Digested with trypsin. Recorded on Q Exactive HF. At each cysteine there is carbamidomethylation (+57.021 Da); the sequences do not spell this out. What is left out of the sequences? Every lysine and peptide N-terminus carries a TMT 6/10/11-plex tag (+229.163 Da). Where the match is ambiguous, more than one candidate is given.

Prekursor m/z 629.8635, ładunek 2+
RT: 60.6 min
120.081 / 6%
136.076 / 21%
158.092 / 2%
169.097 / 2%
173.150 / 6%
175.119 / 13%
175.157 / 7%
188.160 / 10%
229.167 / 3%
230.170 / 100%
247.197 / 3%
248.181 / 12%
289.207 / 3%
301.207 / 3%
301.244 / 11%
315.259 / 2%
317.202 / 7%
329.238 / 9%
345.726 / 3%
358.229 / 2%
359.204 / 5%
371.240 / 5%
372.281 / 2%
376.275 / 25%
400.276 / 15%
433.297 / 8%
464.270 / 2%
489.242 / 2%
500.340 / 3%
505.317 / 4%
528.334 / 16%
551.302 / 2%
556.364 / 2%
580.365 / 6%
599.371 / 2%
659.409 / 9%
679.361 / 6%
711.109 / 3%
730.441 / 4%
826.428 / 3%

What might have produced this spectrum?
SFSQFGK, probability 99%

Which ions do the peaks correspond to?
230.170 = cleaved tag, 376.275 = y1, 433.297 = y2, 317.202 = b1, 120.081 = immonium F, 679.361 = b4, 580.365 = y3, 826.428 = b5, 289.207 = a1, 464.270 = b2, 551.302 = b3
Likely also present: VAQAPWK (2+, m/z 629.39): 400.276 = b2, 528.334 = b3, 599.371 = b4, 659.409 = y3, 730.441 = y4